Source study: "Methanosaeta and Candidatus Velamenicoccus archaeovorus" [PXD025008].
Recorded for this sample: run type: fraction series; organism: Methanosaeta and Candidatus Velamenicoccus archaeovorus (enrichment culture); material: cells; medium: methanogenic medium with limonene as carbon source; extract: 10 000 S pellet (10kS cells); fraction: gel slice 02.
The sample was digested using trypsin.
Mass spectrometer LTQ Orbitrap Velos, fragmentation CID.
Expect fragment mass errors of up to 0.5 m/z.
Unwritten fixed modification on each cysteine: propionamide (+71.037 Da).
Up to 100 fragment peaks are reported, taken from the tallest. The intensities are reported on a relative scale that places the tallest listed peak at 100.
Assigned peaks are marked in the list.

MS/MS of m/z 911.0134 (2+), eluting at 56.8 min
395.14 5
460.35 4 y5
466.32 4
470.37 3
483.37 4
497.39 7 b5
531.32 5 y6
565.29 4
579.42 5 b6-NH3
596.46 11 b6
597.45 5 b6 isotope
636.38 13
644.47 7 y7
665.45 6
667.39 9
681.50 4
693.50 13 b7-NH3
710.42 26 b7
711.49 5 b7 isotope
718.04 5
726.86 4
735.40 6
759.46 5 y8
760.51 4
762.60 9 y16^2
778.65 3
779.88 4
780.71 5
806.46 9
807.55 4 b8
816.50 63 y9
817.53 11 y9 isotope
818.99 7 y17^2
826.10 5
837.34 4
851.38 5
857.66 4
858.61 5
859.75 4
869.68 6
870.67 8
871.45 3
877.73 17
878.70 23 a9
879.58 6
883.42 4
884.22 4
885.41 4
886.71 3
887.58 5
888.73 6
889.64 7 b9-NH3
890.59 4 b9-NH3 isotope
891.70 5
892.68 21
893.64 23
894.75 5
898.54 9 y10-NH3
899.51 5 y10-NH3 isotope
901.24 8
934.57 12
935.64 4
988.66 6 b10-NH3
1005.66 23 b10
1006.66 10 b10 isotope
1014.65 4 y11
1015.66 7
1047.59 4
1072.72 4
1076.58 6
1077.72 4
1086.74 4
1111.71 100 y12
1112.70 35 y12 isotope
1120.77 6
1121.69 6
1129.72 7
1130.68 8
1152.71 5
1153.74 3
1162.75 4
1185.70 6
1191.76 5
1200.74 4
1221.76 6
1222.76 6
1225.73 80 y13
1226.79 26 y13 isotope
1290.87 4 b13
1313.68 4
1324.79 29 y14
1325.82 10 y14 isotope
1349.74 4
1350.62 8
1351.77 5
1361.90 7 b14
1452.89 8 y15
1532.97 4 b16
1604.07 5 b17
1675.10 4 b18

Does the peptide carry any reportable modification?
No modification to report.

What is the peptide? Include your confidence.
IALAQVNPVVGDLAGNAAK, probability 99%

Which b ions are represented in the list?
b5, b6, b7, b8, b10, b13, b14, b16, b17 and b18.

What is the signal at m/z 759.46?
m/z 759.46: y8, the last 8 residues (DLAGNAAK), charge 1+.